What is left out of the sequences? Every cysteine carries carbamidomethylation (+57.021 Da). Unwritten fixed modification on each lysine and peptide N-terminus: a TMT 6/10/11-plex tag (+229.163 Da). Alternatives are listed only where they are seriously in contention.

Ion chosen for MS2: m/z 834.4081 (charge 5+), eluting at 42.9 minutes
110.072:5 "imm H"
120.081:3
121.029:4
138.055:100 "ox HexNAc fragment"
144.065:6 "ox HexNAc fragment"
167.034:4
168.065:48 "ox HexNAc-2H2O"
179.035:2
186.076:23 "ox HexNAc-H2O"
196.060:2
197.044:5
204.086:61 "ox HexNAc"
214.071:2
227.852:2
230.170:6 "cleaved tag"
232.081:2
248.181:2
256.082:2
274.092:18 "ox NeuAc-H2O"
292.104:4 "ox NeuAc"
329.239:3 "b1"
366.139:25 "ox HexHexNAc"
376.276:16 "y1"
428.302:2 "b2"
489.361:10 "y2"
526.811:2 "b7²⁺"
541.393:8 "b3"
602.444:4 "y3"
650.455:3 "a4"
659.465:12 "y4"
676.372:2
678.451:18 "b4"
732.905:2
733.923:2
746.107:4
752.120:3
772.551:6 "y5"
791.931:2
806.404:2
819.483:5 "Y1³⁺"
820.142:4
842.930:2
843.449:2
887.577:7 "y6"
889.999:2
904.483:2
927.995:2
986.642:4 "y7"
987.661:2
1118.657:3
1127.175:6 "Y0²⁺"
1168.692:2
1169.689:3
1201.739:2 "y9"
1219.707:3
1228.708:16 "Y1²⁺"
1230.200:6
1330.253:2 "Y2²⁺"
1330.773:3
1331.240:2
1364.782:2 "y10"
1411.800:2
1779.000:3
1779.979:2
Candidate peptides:
* VVLHPN[Glycan:HexNAc4Hex5NeuAc1]YSQVDIGLIK picked at isotope +1 (strong, 90%)
Chemical formula: C172[13C]8H294N28[15N]2O80 | Calculated mass: 4166.0069 Da | Share of listed intensity explained: 82% | Backbone bonds with an ion: 13 of 15 | Protein: Haptoglobin (HP, P00738) | Neutral mass: 4167.004 Da (M+1 peak) | Stretches of unproven order: P5-N6, S8-Q9

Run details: Biological source: Homo sapiens. The sample: material: vitreous humor. The protease used was trypsin. MS instrument: Orbitrap Exploris 480 | fragmentation: HCD.